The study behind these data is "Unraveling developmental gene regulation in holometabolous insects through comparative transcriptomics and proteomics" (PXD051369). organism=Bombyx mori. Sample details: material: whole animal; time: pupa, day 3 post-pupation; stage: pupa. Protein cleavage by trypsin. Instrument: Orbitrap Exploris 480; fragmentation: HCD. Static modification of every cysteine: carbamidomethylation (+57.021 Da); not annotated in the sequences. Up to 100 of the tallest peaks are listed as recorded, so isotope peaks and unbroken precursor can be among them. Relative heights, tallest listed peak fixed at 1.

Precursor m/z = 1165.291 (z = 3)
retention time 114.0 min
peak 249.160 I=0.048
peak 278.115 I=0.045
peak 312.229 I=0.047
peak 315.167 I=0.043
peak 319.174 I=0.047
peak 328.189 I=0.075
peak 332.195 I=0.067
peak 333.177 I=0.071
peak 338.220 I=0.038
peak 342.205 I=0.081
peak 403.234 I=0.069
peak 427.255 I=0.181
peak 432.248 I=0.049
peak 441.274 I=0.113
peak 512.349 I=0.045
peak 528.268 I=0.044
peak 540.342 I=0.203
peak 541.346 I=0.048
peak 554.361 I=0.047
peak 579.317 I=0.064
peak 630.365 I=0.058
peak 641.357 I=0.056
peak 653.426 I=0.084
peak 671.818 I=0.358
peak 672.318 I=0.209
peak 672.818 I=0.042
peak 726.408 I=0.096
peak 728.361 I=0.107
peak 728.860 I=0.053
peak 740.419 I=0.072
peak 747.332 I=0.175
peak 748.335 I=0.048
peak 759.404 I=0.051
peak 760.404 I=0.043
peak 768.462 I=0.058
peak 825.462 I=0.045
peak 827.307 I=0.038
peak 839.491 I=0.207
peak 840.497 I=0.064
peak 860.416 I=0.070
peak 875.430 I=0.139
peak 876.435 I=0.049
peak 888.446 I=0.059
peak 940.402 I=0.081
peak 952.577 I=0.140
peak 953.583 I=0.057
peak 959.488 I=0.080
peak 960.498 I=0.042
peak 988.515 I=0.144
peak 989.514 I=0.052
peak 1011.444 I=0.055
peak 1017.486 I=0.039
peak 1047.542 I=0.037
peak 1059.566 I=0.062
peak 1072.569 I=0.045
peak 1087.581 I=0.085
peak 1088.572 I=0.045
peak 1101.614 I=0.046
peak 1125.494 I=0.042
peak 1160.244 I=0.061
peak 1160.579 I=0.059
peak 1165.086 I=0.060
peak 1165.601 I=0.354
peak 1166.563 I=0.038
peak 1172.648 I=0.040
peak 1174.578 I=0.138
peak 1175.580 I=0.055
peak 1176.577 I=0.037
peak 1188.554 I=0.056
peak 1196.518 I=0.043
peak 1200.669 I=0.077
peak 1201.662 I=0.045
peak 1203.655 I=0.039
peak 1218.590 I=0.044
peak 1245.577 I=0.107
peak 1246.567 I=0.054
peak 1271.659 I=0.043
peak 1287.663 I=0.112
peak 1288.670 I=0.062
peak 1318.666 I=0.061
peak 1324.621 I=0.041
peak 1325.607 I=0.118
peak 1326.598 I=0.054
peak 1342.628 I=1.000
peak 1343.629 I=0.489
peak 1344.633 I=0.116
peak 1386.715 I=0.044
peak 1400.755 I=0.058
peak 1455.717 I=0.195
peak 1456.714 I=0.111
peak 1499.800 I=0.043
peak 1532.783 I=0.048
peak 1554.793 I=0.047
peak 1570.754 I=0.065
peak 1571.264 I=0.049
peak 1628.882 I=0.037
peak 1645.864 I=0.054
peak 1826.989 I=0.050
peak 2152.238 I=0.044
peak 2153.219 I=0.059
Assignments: 332.195 (y3 +NAK), 403.234 (y4 +A), 630.365 (y6 +NL), 759.404 (y7 +E), 888.446 (y8 +E), 1017.486 (y9 +E), 1188.554 (y11 +GN), 1245.577 (y12 +G), 1342.628 (y13 +P), 671.818 (y13^2), 1455.717 (y14 +L), 728.361 (y14^2), 1554.793 (y15 +V), 1271.659 (y24^2), 312.229 (b3 +VVI), 427.255 (b4 +D), 540.342 (b5 +L), 653.426 (b6 +I), 768.462 (b7 +D), 839.491 (b8 +A), 952.577 (b9 +I), 1826.989 (b17), 2152.238 (b20 +LVL), 315.167 (y3-NH3), 1324.621 (y13-H2O), 1325.607 (y13-NH3), 512.349 (a5), 278.115 (int. NY), 328.189 (int. VID), 342.205 (int. IDL), 441.274 (int. VIDL), 541.346 (b5 M+1), 672.318 (y13^2 M+1), 672.818 (y13^2 M+2), 728.860 (y14^2 M+1), 760.404 (y7 M+1), 840.497 (b8 M+1), 953.583 (b9 M+1), 1343.629 (y13 M+1), 1344.633 (y13 M+2), 1456.714 (y14 M+1)
Candidates:
* VVIDLIDAIKPGSINYDLVLPGGNEEENLANAK [0.99]
Mods: none | Chemical formula: C155H253N39O52 | Monoisotopic mass: 3492.8352 Da | Explained intensity: 56% | Bonds covered: 19 of 32 | From protein: Homeostasis protein (IHoP, A0A1Q0AL85) | Organism: Bombyx mori | Neutral mass: 3492.851 Da